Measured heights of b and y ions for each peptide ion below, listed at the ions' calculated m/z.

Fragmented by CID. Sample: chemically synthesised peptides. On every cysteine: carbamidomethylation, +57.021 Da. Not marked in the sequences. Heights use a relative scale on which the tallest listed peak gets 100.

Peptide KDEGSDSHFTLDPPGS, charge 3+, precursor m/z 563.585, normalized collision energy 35
-----
1. 163.071,"1" y2
2. 187.090,"1" b3²⁺
3. 215.600,"1" b4²⁺
4. 244.129,"1" b2
5. 259.116,"1" b5²⁺
6. 260.124,"4" y3
7. 357.177,"26" y4
8. 360.146,"1" b7²⁺
9. 373.172,"1" b3
10. 428.675,"2" b8²⁺
11. 430.193,"1" b4
12. 472.204,"3" y5
13. 485.735,"2" y9²⁺
14. 502.209,"4" b9²⁺
15. 517.225,"2" b5
16. 529.251,"8" y10²⁺
17. 552.733,"13" b10²⁺
18. 585.288,"1" y6
19. 586.765,"1" y11²⁺
20. 609.275,"5" b11²⁺
21. 630.281,"13" y12²⁺
22. 632.252,"8" b6
23. 658.791,"6" y13²⁺
24. 666.789,"100" b12²⁺
25. 686.336,"2" y7
26. 715.315,"48" b13²⁺
27. 719.284,"2" b7
28. 723.313,"3" y14²⁺
29. 763.842,"4" b14²⁺
30. 780.826,"6" y15²⁺
31. 792.352,"35" b15²⁺
32. 833.404,"1" y8
33. 856.343,"1" b8
34. 970.463,"1" y9
35. 1003.412,"1" b9
36. 1057.495,"1" y10
37. 1104.459,"1" b10
38. 1172.522,"1" y11
39. 1217.543,"1" b11
40. 1259.554,"1" y12
41. 1332.570,"1" b12
-----

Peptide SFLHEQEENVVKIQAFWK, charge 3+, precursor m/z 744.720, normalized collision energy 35
-----
1. 235.108,"9" b2
2. 243.129,"1" b4²⁺
3. 276.152,"3" y4²⁺
4. 333.192,"13" y2
5. 340.182,"1" y5²⁺
6. 348.192,"4" b3
7. 371.680,"3" b6²⁺
8. 436.201,"3" b7²⁺
9. 460.771,"11" y7²⁺
10. 480.261,"6" y3
11. 485.251,"46" b4
12. 510.305,"16" y8²⁺
13. 551.298,"21" y4
14. 557.744,"20" b9²⁺
15. 607.278,"29" b10²⁺
16. 614.293,"25" b5
17. 616.861,"22" y10²⁺
18. 656.812,"3" b11²⁺
19. 679.356,"29" y5
20. 681.382,"23" y11²⁺
21. 777.402,"14" b13²⁺
22. 792.440,"68" y6
23. 809.933,"27" y13²⁺
24. 841.431,"9" b14²⁺
25. 871.394,"18" b7
26. 874.454,"97" y14²⁺
27. 876.949,"9" b15²⁺
28. 920.535,"55" y7
29. 942.984,"100" y15²⁺
30. 950.484,"15" b16²⁺
31. 999.526,"38" y16²⁺
32. 1000.437,"33" b8
33. 1019.604,"35" y8
34. 1043.523,"12" b17²⁺
35. 1073.060,"2" y17²⁺
36. 1114.480,"18" b9
37. 1118.672,"4" y9
38. 1213.548,"27" b10
39. 1232.715,"3" y10
40. 1312.617,"29" b11
41. 1361.758,"5" y11
42. 1440.712,"1" b12
43. 1490.800,"1" y12
44. 1553.796,"3" b13
45. 1618.859,"1" y13
-----

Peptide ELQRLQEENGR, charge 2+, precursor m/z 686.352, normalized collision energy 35
-----
1. 232.140,"6" y2
2. 243.134,"3" b2
3. 302.638,"2" y5²⁺
4. 346.183,"27" y3
5. 371.193,"2" b3
6. 449.243,"1" b7²⁺
7. 475.226,"39" y4
8. 501.260,"13" y8²⁺
9. 527.294,"14" b4
10. 565.289,"11" y9²⁺
11. 599.297,"8" b10²⁺
12. 604.269,"21" y5
13. 621.831,"100" y10²⁺
14. 640.378,"20" b5
15. 732.327,"13" y6
16. 768.436,"21" b6
17. 845.411,"29" y7
18. 897.479,"53" b7
19. 1001.512,"1" y8
20. 1026.521,"32" b8
21. 1129.571,"22" y9
22. 1140.564,"10" b9
23. 1197.586,"12" b10
24. 1242.655,"2" y10
-----

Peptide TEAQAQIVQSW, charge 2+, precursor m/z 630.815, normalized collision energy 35
-----
1. 205.097,"11" y1
2. 231.098,"5" b2
3. 292.129,"30" y2
4. 302.135,"5" b3
5. 420.188,"37" y3
6. 430.193,"14" b4
7. 501.230,"30" b5
8. 519.256,"90" y4
9. 629.289,"1" b6
10. 742.373,"100" b7
11. 760.399,"17" y6
12. 831.436,"13" y7
13. 841.441,"47" b8
14. 959.495,"4" y8
15. 969.500,"35" b9
16. 1030.532,"1" y9
17. 1056.532,"16" b10
18. 1159.574,"1" y10
-----

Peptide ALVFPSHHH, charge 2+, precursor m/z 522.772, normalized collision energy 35
-----
1. 156.077,"6" y1
2. 185.128,"19" b2
3. 259.117,"1" y4²⁺
4. 284.197,"39" b3
5. 293.136,"3" y2
6. 307.643,"16" y5²⁺
7. 376.708,"1" b7²⁺
8. 381.178,"37" y6²⁺
9. 430.712,"59" y7²⁺
10. 431.265,"59" b4
11. 445.238,"1" b8²⁺
12. 487.254,"5" y8²⁺
13. 517.227,"2" y4
14. 528.318,"1" b5
15. 614.279,"100" y5
16. 615.350,"26" b6
17. 752.409,"2" b7
18. 761.348,"48" y6
19. 860.416,"13" y7
20. 889.468,"12" b8
21. 973.500,"1" y8
-----

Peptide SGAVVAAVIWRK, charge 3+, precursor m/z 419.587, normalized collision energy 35
-----
1. 145.061,"10" b2
2. 147.113,"10" y1
3. 152.111,"1" y2²⁺
4. 216.098,"16" b3
5. 245.150,"2" y3²⁺
6. 303.214,"6" y2
7. 315.166,"15" b4
8. 351.227,"9" y5²⁺
9. 414.235,"43" b5
10. 422.264,"1" y7²⁺
11. 471.798,"77" y8²⁺
12. 485.272,"8" b6
13. 489.293,"6" y3
14. 521.332,"100" y9²⁺
15. 555.825,"13" b11²⁺
16. 556.851,"82" y10²⁺
17. 585.361,"25" y11²⁺
18. 602.377,"19" y4
19. 655.377,"27" b8
20. 701.446,"1" y5
21. 768.461,"1" b9
22. 772.483,"1" y6
23. 843.520,"1" y7
24. 942.588,"1" y8
-----

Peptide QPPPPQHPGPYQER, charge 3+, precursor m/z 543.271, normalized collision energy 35
-----
1. 175.119,"1" y1
2. 226.119,"1" b2
3. 298.145,"1" y4²⁺
4. 304.162,"1" y2
5. 346.672,"1" y5²⁺
6. 375.182,"2" y6²⁺
7. 391.701,"1" b7²⁺
8. 420.224,"3" b4
9. 423.709,"16" y7²⁺
10. 432.220,"1" y3
11. 440.227,"1" b8²⁺
12. 492.238,"12" y8²⁺
13. 517.264,"1" b10²⁺
14. 517.277,"1" b5
15. 556.268,"1" y9²⁺
16. 595.283,"1" y4
17. 598.796,"1" b11²⁺
18. 604.794,"19" y10²⁺
19. 645.336,"1" b6
20. 653.320,"41" y11²⁺
21. 662.825,"1" b12²⁺
22. 692.336,"1" y5
23. 701.847,"100" y12²⁺
24. 749.358,"1" y6
25. 750.373,"1" y13²⁺
26. 782.394,"1" b7
27. 846.410,"2" y7
28. 879.447,"1" b8
29. 936.469,"1" b9
30. 983.469,"1" y8
31. 1033.521,"1" b10
32. 1208.581,"1" y10
-----

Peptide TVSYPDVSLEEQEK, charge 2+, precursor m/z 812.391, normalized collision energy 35
-----
1. 276.155,"1" y2
2. 288.155,"3" b3
3. 404.214,"2" y3
4. 451.219,"5" b4
5. 533.257,"4" y4
6. 548.271,"1" b5
7. 587.285,"30" y10²⁺
8. 662.299,"7" y5
9. 663.298,"5" b6
10. 668.817,"14" y11²⁺
11. 712.333,"33" y12²⁺
12. 762.367,"7" b7
13. 775.383,"5" y6
14. 849.399,"1" b8
15. 862.415,"21" y7
16. 961.484,"8" y8
17. 962.483,"5" b9
18. 1076.511,"3" y9
19. 1091.526,"2" b10
20. 1173.563,"100" y10
21. 1220.568,"1" b11
22. 1336.627,"5" y11
23. 1348.627,"3" b12
24. 1423.659,"17" y12
25. 1477.669,"1" b13
-----

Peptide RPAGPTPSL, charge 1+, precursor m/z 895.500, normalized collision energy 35
-----
1. 254.161,"31" b2
2. 316.187,"26" y3
3. 325.198,"8" b3
4. 382.220,"11" b4
5. 417.234,"2" y4
6. 479.272,"3" b5
7. 514.287,"5" y5
8. 571.309,"18" y6
9. 580.320,"18" b6
10. 642.346,"9" y7
11. 677.373,"5" b7
12. 739.398,"100" y8
13. 764.405,"91" b8
-----

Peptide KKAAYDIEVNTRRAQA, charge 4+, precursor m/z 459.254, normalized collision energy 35
-----
1. 129.102,"1" b2²⁺
2. 188.116,"1" b5³⁺
3. 200.139,"2" b4²⁺
4. 201.122,"7" y5³⁺
5. 218.114,"5" y2
6. 223.130,"1" y4²⁺
7. 226.459,"1" b6³⁺
8. 257.197,"1" b2
9. 264.153,"1" b7³⁺
10. 281.671,"2" b5²⁺
11. 289.151,"1" y3
12. 301.180,"1" y5²⁺
13. 305.842,"1" y8³⁺
14. 307.168,"1" b8³⁺
15. 328.234,"2" b3
16. 339.184,"9" b6²⁺
17. 340.190,"3" b9³⁺
18. 348.856,"3" y9³⁺
19. 351.704,"3" y6²⁺
20. 378.205,"5" b10³⁺
21. 386.551,"19" y10³⁺
22. 395.727,"9" b7²⁺
23. 399.271,"5" b4
24. 408.725,"10" y7²⁺
25. 424.893,"4" y11³⁺
26. 445.252,"18" y4
27. 479.248,"2" y12³⁺
28. 502.927,"3" y13³⁺
29. 522.781,"100" y9²⁺
30. 526.606,"2" y14³⁺
31. 539.634,"4" b14³⁺
32. 562.335,"5" b5
33. 566.803,"6" b10²⁺
34. 569.304,"12" y15³⁺
35. 579.323,"65" y10²⁺
36. 582.320,"7" b15³⁺
37. 601.353,"4" y5
38. 617.327,"6" b11²⁺
39. 636.836,"26" y11²⁺
40. 677.362,"5" b6
41. 695.378,"1" b12²⁺
42. 702.401,"1" y6
43. 718.368,"3" y12²⁺
44. 753.887,"1" y13²⁺
45. 773.428,"2" b13²⁺
46. 789.405,"3" y14²⁺
47. 790.446,"2" b7
48. 816.443,"1" y7
49. 919.488,"1" b8
-----